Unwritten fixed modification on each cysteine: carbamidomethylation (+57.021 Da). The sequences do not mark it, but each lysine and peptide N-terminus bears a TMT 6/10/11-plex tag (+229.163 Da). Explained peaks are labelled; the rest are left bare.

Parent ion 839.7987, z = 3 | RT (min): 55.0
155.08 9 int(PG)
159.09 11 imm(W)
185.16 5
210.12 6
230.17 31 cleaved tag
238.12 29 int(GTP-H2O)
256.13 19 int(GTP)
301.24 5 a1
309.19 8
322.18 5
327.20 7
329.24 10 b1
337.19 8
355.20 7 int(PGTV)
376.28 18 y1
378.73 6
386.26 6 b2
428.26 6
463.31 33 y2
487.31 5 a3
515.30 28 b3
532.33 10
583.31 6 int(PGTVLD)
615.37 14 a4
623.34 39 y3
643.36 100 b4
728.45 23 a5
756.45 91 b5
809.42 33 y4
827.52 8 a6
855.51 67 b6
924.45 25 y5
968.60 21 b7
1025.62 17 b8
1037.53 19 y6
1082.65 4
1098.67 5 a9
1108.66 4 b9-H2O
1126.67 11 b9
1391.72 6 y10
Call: VGEQIVIGTPGTVLDWCSK (confident, 99%)
Mods: only the fixed ones
Chemical formula: C107[13C]8H187N25[15N]2O33S
Calculated mass: 2516.3714 Da
Share of listed intensity explained: 92%
Backbone bonds with an ion: 15 of 18
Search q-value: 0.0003
Measured neutral mass: 2516.374 Da
Residues the ladder does not order: P10-V13

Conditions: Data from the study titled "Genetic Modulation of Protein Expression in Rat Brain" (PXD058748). Sample origin: Rattus norvegicus. Digestion enzyme: trypsin. How were the spectra acquired? On Orbitrap Fusion, using HCD.